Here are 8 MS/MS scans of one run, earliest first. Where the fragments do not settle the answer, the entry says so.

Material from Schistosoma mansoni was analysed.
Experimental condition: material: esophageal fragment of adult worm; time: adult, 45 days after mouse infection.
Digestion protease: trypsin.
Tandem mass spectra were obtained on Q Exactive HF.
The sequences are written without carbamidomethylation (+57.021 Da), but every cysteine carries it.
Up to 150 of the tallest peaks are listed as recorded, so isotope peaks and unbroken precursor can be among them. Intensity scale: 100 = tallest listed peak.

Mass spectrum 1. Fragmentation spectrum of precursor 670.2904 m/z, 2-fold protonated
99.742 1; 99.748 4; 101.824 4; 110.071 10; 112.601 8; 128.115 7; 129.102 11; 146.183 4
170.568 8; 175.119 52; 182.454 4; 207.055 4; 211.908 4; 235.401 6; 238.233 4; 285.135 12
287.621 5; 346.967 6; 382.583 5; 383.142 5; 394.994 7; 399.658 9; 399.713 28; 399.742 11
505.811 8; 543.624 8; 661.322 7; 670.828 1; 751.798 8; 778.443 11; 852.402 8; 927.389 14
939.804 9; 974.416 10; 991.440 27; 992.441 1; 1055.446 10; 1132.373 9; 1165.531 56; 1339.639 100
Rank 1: FHQCM[Oxidation]TALCR (0.90)
Precursor error: +2.3 ppm
Backbone bonds with an ion: 3 of 9
Precursor neutral mass: 1338.566 Da
Labelled peaks: 175.119 (y1), 991.440 (y8-CH4SO), 927.389 (y7), 285.135 (b2), 1055.446 (y8), 110.071 (immonium H), 992.441 (y8-CH4SO isotope)

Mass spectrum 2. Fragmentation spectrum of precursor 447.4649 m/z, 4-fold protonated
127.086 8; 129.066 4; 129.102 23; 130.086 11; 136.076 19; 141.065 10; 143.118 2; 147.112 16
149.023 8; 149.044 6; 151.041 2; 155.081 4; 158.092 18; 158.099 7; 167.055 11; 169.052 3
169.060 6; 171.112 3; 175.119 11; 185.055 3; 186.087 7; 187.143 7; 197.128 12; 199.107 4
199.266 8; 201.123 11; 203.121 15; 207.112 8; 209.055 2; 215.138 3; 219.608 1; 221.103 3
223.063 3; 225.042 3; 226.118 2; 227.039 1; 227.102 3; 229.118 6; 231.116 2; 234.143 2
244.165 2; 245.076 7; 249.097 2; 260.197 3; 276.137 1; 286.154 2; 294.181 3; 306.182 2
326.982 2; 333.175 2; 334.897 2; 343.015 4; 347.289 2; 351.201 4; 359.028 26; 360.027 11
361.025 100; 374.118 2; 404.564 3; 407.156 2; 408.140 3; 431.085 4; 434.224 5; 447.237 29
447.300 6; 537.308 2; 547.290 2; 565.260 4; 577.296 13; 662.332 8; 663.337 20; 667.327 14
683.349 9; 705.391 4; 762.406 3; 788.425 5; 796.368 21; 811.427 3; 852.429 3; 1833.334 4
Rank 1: NAGPTLDEHM[Oxidation]KPEGFK (0.90)
Precursor error: -2.8 ppm
Backbone bonds with an ion: 7 of 15
Precursor neutral mass: 1785.830 Da
Labelled peaks: 129.102 (y1-H2O), 158.092 (a2), 147.112 (y1), 577.296 (y5), 130.086 (y1-NH3), 186.087 (b2), 169.060 (b2-NH3), 788.425 (y7-CH4SO), 351.201 (y3), 705.391 (y6), 294.181 (y2), 852.429 (y7)

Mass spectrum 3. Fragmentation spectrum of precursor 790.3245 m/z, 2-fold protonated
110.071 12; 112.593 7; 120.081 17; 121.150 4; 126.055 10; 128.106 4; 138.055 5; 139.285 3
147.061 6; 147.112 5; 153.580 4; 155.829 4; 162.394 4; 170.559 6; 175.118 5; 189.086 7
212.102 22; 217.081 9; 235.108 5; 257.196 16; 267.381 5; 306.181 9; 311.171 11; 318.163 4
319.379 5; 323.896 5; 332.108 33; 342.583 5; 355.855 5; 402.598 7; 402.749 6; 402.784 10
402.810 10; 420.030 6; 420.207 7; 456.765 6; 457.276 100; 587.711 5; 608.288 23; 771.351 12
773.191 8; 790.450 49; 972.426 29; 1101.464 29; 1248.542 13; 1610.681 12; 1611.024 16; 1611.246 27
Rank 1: TDDFESNYSTGSEK (0.99)
Precursor error: +1.4 ppm
Backbone bonds with an ion: 8 of 13
Precursor neutral mass: 1578.634 Da
Labelled peaks: 332.108 (b3), 972.426 (y9), 1101.464 (y10), 608.288 (y6), 120.081 (immonium F), 1248.542 (y11), 771.351 (y7), 217.081 (b2), 420.207 (y4), 189.086 (a2), 147.112 (y1)

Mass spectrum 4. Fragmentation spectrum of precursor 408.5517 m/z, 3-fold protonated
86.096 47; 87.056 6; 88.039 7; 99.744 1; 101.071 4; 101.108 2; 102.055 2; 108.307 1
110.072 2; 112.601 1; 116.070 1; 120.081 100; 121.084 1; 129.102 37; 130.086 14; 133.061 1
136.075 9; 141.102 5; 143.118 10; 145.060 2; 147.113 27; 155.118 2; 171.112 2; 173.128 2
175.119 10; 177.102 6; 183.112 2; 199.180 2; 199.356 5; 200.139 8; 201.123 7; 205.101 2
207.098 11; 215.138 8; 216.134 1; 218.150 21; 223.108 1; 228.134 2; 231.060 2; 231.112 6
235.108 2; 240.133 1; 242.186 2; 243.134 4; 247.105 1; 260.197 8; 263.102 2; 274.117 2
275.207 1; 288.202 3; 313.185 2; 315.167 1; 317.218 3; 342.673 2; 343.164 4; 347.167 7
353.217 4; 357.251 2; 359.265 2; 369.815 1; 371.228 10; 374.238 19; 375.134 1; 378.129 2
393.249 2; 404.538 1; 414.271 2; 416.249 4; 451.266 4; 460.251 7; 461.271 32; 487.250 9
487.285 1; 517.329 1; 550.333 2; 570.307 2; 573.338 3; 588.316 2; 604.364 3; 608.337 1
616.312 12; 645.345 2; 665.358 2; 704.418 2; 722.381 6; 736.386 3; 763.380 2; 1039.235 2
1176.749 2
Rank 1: KLEMGGFSGVAK (0.99)
Precursor error: -3.9 ppm
Backbone bonds with an ion: 10 of 11
Precursor neutral mass: 1222.633 Da
Labelled peaks: 120.081 (immonium F), 86.096 (immonium L/I), 129.102 (y1-H2O), 461.271 (y5), 147.113 (y1), 218.150 (y2), 374.238 (y4), 130.086 (y1-NH3), 616.312 (b6), 143.118 (int VA-CO), 371.228 (b3), 215.138 (int LE-CO), 200.139 (y2-H2O), 201.123 (y2-NH3), 722.381 (y8), 353.217 (b3-H2O), 243.134 (int LE), 317.218 (y3), 242.186 (b2), 235.108 (int FS), 588.316 (a6), 763.380 (b7), 102.055 (immonium E), 228.134 (int GVA), 665.358 (y7), 101.108 (a1), 145.060 (int SG), 171.112 (int VA), 608.337 (y6), 375.134 (int EMGG), 315.167 (int SGVA), 121.084 (immonium F isotope)

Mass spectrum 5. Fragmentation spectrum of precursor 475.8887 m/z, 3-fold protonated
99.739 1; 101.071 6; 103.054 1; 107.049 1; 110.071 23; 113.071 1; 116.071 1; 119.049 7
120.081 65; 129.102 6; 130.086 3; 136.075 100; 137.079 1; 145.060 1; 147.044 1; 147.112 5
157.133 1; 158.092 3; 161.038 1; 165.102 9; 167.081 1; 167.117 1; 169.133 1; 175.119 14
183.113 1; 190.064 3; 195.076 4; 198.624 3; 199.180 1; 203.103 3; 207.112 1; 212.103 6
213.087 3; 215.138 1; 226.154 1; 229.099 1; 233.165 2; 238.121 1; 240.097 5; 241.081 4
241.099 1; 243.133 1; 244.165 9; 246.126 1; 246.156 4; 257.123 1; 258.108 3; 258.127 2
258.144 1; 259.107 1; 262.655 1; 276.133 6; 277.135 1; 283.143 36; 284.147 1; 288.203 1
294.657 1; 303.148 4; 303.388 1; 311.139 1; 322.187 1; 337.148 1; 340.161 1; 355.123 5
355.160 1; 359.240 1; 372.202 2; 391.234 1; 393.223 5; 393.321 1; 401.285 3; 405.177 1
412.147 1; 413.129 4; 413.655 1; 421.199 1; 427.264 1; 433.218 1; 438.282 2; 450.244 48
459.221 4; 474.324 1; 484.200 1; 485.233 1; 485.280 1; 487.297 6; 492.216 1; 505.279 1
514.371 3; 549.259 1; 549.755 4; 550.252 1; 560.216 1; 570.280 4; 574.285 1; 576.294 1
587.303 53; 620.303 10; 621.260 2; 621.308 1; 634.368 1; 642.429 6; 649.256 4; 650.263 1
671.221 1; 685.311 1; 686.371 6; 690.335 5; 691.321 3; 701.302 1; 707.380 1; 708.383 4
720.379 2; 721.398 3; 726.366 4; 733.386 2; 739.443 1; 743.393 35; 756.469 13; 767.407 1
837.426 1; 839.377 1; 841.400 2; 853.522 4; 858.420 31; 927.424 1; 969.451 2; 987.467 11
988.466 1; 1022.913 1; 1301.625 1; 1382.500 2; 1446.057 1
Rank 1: ADAPHGADWDSKR (0.40)
Precursor neutral mass: 1424.644 Da
Labelled peaks: 110.071 (immonium H), 175.119 (y1), 620.303 (y11(2+)), 240.097 (b3-H2O), 258.108 (b3), 158.092 (y1-NH3), 241.099 (b3-H2O isotope), 505.279 (y4), 337.148 (b4-H2O), 492.216 (b5), 355.160 (b4)
Probably mixed in: VPNQILIR (2+), giving 288.203 (y2), 401.285 (y3), 514.371 (y4), 642.429 (y5), 756.469 (y6), 853.522 (y7)

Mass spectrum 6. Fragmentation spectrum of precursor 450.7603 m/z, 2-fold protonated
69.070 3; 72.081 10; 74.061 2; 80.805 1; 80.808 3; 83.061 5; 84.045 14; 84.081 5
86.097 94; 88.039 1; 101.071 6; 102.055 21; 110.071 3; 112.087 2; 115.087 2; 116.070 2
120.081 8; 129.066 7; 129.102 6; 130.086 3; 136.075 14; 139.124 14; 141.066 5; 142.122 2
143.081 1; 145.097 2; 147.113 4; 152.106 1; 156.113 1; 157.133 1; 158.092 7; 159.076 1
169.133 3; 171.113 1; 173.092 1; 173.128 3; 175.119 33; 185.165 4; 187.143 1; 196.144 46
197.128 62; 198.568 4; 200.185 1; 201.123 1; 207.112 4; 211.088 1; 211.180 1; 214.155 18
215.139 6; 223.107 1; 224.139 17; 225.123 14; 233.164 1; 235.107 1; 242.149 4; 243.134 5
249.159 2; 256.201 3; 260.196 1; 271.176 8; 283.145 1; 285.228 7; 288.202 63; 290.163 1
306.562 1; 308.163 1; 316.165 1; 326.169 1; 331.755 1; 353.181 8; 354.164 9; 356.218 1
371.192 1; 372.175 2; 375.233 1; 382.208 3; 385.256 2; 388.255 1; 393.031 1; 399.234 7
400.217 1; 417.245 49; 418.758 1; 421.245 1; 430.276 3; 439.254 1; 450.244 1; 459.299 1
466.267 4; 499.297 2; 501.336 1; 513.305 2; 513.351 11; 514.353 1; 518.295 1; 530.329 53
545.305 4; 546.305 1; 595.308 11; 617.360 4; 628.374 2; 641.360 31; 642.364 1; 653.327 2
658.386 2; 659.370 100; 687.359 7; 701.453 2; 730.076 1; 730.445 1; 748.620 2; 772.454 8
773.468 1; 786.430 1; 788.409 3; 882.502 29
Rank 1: QLEIEIR (0.99)
Precursor error: -1.8 ppm
Backbone bonds with an ion: 6 of 6
Precursor neutral mass: 899.506 Da
Labelled peaks: 659.370 (y5), 86.097 (immonium L/I), 288.202 (y2), 530.329 (y4), 417.245 (y3), 175.119 (y1), 641.360 (y5-H2O), 102.055 (immonium E), 214.155 (a2), 224.139 (b2-H2O), 225.123 (b2-NH3), 84.045 (immonium E-H2O), 595.308 (b5-H2O), 354.164 (b3-NH3), 353.181 (b3-H2O), 271.176 (y2-NH3), 772.454 (y6), 399.234 (y3-H2O), 158.092 (y1-NH3), 101.071 (a1), 215.139 (int LE-CO), 243.134 (int LE), 466.267 (b4-H2O), 242.149 (b2), 112.087 (immonium R-NH3), 372.175 (int EIE), 513.305 (y4-NH3), 371.192 (b3), 400.217 (y3-NH3), 356.218 (int LEI), 642.364 (y5-H2O isotope)

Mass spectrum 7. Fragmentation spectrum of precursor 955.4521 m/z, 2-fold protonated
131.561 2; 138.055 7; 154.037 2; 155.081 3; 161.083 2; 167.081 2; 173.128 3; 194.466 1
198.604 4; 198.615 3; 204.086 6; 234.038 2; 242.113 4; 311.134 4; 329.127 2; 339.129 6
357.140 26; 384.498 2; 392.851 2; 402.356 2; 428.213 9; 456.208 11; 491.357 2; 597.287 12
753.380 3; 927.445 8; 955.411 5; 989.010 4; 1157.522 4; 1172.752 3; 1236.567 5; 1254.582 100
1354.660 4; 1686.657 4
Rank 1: SLPGSDVPTESSGVFESSK (0.90)
Precursor error: -2.9 ppm
Backbone bonds with an ion: 5 of 18
Precursor neutral mass: 1908.890 Da
Labelled peaks: 1254.582 (y12), 357.140 (int PGSD), 597.287 (y5), 456.208 (int PGSDV), 927.445 (y9), 1236.567 (y12-H2O), 1157.522 (b12), 242.113 (int PGS), 173.128 (a2), 753.380 (b8), 155.081 (int PG)

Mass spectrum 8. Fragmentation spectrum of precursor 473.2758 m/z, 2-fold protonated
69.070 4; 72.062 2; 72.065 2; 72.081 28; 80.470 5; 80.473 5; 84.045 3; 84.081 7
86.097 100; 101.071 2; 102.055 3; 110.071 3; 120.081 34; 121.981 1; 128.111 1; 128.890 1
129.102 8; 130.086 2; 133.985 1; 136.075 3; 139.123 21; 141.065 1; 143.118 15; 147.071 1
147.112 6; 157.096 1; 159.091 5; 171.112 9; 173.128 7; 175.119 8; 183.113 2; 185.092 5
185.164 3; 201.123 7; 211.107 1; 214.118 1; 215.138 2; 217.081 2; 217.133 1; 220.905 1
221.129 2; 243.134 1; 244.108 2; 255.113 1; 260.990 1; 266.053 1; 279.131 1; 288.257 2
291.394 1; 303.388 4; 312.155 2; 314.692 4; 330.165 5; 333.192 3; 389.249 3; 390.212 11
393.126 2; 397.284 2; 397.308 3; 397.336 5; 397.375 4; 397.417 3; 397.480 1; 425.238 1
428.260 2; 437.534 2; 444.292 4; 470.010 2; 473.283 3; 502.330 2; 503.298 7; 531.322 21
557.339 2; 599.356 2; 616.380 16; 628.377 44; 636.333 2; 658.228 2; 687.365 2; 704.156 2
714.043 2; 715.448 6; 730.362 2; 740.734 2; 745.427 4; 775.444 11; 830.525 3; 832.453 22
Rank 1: ISELLGWK (0.90)
Precursor error: +4.2 ppm
Backbone bonds with an ion: 7 of 7
Precursor neutral mass: 944.537 Da
Labelled peaks: 86.097 (immonium L/I), 832.453 (y7), 616.380 (y5), 390.212 (y3), 129.102 (y1-H2O), 173.128 (a2), 503.298 (y4), 84.081 (immonium K-NH3), 201.123 (b2), 147.112 (y1), 330.165 (b3), 159.091 (immonium W), 745.427 (y6), 333.192 (y2), 84.045 (immonium E-H2O), 102.055 (immonium E), 130.086 (y1-NH3), 599.356 (y5-NH3), 312.155 (b3-H2O), 183.113 (b2-H2O), 425.238 (b4-H2O)